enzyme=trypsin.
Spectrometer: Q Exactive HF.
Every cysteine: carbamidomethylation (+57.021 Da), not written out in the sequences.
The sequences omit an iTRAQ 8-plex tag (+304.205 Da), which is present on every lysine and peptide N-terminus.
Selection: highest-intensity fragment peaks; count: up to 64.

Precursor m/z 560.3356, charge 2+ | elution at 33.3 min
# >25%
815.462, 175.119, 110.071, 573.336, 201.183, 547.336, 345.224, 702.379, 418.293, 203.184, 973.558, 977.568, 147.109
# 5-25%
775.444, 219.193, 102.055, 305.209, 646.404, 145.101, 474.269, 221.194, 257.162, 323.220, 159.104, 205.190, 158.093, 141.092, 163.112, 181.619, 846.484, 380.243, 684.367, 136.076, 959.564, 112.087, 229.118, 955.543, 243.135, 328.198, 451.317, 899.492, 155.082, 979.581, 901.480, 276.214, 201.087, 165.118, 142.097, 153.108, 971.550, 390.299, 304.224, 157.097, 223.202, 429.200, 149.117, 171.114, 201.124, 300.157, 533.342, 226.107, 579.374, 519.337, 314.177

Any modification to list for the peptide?
Modifications to report: none.

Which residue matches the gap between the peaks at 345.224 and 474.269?
Delta = 129.045; match: glutamate (E) (residue mass 129.043).

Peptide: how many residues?
7 residues.

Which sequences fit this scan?
1. IEVEAVR 0.99

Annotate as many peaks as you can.
immonium E (102.055) | immonium R-NH3 (112.087) | y1-NH3 (158.093) | y1 (175.119) | y2-NH3 (257.162) | internal VEA (300.157) | intact tag (305.209) | y3-NH3 (328.198) | y3 (345.224) | a1 (390.299) | b1 (418.293) | internal EVEA (429.200) | y4 (474.269) | a2 (519.337) | b2 (547.336) | y5 (573.336) | b3 (646.404) | y6-H2O (684.367) | y6 (702.379) | b4 (775.444) | b5 (846.484)